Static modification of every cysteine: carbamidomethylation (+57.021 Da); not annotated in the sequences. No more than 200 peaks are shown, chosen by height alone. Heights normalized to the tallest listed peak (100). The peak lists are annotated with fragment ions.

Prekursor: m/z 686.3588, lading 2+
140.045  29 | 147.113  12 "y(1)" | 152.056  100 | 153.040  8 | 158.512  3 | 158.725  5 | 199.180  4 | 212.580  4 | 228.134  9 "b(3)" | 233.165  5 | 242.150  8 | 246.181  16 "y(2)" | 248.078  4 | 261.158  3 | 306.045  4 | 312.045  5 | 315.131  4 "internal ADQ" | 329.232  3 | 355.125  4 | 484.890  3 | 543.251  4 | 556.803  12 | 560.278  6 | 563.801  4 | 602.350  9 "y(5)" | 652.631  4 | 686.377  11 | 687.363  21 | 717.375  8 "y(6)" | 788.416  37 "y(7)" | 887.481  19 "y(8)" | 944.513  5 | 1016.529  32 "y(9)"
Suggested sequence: GGLQEVADQLDVK
Est. probability: 99%
Calculated monoisotopic mass: 1370.7042 Da; Intensity explained: 36%; Cleavages seen: 8 of 12; Species: Caenorhabditis elegans; Measured neutral mass: 1370.703 Da; Order not shown by the fragments: G1-L3, Q9-D11

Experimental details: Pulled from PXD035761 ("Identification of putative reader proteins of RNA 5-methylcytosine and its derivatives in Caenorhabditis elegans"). Source organism: Caenorhabditis elegans. The protein sample was treated with trypsin for digestion. Spectra from Q Exactive. Fragments with a clear isotope pattern were recalculated as singly charged ions.